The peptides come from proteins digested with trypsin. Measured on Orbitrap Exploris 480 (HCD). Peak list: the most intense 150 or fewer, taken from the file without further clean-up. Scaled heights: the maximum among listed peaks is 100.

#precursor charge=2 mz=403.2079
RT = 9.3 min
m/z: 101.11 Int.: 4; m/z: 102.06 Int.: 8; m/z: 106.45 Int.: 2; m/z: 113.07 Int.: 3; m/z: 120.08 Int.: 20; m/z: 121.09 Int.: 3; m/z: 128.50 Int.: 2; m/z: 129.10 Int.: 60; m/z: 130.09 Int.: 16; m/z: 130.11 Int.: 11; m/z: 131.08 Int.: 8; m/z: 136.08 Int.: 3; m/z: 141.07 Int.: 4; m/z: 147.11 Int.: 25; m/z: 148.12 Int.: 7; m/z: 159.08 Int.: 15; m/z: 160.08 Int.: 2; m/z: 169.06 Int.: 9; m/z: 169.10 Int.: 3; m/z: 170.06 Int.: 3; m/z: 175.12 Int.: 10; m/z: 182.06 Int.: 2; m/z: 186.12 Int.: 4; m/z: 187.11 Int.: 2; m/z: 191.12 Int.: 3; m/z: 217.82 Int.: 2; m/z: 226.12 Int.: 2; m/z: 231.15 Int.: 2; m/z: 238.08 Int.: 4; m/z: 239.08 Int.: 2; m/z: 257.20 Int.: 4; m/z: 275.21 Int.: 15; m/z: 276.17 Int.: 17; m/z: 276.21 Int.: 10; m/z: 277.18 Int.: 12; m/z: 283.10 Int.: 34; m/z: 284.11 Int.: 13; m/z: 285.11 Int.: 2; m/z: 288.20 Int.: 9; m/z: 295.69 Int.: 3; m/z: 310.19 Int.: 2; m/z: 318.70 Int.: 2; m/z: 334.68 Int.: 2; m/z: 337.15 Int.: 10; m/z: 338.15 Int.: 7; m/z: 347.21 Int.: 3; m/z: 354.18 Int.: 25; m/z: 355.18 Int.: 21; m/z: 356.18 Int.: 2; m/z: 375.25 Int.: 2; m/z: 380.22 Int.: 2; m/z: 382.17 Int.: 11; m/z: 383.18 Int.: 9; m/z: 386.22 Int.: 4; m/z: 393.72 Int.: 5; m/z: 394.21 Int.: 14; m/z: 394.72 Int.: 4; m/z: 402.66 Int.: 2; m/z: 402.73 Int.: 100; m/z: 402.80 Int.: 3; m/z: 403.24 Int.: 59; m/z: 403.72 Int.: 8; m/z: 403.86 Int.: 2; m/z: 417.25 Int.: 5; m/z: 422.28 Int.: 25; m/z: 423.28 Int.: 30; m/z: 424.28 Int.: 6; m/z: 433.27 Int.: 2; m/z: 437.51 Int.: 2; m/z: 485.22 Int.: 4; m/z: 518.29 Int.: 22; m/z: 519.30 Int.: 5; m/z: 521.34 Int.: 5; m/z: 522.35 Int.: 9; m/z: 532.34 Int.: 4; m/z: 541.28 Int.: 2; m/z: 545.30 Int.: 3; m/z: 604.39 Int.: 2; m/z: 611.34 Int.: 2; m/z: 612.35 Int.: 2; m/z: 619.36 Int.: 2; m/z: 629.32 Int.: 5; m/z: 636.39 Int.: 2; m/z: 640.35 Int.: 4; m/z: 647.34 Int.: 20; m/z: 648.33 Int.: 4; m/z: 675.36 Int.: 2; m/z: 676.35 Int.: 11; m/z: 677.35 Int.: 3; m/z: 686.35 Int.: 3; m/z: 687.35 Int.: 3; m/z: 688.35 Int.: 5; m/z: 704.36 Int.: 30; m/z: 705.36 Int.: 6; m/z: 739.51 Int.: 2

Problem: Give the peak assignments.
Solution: 704.36 y6+; 518.29 y4+; 647.34 y5+; 159.08 b2+; 175.12 y1+; 288.20 y2+; 131.08 a2+; 102.06 imm. E; 705.36 y6+ isotope; 629.32 y5-H2O+; 417.25 y3+; 519.30 y4+ isotope; 141.07 b2-H2O+; 686.35 y6-H2O+; 160.08 b2+ isotope

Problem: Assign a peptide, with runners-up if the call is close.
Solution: TGETEIR [secure]